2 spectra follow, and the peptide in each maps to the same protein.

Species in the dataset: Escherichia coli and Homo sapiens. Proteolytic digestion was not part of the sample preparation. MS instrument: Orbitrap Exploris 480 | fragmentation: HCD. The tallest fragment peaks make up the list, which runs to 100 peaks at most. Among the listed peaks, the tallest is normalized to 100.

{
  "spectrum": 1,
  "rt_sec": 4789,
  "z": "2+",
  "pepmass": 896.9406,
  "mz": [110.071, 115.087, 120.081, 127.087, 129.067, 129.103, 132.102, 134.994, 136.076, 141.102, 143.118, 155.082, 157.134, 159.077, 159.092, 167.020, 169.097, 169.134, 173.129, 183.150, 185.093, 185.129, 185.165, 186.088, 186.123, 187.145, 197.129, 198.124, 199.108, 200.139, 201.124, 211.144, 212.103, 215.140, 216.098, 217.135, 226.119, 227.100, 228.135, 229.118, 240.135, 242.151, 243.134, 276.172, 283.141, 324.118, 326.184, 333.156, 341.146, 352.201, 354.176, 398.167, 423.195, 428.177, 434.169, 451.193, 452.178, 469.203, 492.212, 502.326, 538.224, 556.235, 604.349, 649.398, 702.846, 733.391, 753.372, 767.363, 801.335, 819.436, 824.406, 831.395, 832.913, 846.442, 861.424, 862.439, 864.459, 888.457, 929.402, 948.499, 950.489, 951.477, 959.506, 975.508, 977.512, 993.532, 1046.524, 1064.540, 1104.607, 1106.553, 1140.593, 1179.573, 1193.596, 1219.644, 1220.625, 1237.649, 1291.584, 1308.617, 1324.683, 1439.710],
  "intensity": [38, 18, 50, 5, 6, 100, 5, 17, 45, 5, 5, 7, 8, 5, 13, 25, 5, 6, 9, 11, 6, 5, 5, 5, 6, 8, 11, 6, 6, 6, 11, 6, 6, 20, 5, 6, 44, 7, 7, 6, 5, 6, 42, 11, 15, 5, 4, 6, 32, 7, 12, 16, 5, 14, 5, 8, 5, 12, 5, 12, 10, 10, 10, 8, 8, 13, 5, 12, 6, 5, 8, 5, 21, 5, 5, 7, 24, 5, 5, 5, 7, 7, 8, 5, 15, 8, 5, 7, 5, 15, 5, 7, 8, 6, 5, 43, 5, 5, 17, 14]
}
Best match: AGPQDSPFEGGTFKLEL [99%]
Fragment ions: [(120.081, "imm(F)"), (129.067, "b2"), (132.102, "y1"), (198.124, "a3"), (216.098, "GGT internal"), (226.119, "b3"), (243.134, "y2-18"), (283.141, "GPQ internal"), (326.184, "a4"), (341.146, "PQD internal"), (354.176, "b4"), (398.167, "GPQD internal"), (428.177, "PQDS internal"), (451.193, "b5-18"), (452.178, "b5-17"), (469.203, "b5"), (502.326, "y4"), (538.224, "b6-18"), (556.235, "b6"), (649.398, "y5"), (824.406, "y15-17^2+"), (831.395, "b16^2+"), (832.913, "y15^2+"), (861.424, "y16^2+"), (929.402, "b9"), (975.508, "y9-18"), (993.532, "y9"), (1140.593, "y10"), (1219.644, "y11-18"), (1220.625, "y11-17"), (1237.649, "y11"), (1324.683, "y12"), (1439.710, "y13")]

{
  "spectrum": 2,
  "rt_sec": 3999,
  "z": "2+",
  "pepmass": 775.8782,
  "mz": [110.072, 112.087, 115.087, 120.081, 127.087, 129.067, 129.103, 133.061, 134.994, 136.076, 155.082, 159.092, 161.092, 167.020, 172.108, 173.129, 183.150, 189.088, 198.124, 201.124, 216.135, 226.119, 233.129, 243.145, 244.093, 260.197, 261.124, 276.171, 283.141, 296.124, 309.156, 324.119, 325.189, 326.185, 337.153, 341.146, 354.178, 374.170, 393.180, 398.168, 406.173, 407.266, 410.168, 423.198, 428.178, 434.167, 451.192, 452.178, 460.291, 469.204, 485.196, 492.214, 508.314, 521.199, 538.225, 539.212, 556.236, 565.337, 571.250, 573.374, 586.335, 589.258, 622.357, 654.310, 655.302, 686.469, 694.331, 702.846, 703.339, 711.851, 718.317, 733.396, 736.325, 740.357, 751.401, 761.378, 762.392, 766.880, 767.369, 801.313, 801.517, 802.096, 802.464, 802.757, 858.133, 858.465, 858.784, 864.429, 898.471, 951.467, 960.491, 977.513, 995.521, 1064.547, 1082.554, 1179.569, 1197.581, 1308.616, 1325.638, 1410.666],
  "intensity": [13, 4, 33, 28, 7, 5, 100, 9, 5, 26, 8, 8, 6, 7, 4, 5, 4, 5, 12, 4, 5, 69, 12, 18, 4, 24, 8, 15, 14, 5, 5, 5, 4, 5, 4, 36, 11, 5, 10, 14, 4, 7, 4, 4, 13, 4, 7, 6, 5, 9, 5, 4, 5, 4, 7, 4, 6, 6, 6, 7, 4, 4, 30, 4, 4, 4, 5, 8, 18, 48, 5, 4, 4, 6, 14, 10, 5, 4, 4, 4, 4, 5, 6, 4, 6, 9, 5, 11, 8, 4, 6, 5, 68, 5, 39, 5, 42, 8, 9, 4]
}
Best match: AGPQDSPFEGGTFKL [99%]
Fragment ions: [(120.081, "imm(F)"), (127.087, "GP-28 internal"), (129.067, "b2"), (155.082, "GP internal"), (198.124, "a3"), (226.119, "b3"), (244.093, "QD internal"), (260.197, "y2"), (276.171, "FK internal"), (283.141, "GPQ internal"), (326.185, "a4"), (337.153, "b4-17"), (341.146, "PQD internal"), (354.178, "b4"), (374.170, "PFE internal"), (398.168, "GPQD internal"), (407.266, "y3"), (428.178, "PQDS internal"), (451.192, "b5-18"), (452.178, "b5-17"), (469.204, "b5"), (508.314, "y4"), (538.225, "b6-18"), (539.212, "b6-17"), (556.236, "b6"), (565.337, "y5"), (622.357, "y6"), (702.846, "y13-18^2+"), (703.339, "y13-17^2+"), (711.851, "y13^2+"), (733.396, "y7-18"), (740.357, "y14^2+"), (751.401, "y7"), (766.880, "parent-18^2+"), (767.369, "parent-17^2+"), (898.471, "y8"), (977.513, "y9-18"), (995.521, "y9"), (1064.547, "y10-18"), (1082.554, "y10"), (1179.569, "y11-18"), (1197.581, "y11"), (1308.616, "y12-17"), (1325.638, "y12")]

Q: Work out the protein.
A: Ubiquitin-conjugating enzyme E2 N (UBE2N, P61088, Homo sapiens).

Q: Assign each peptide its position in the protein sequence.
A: AGPQDSPFEGGTFKL (40-54), AGPQDSPFEGGTFKLEL (40-56).

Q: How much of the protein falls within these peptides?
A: 11% of the sequence (17 out of 152 residues).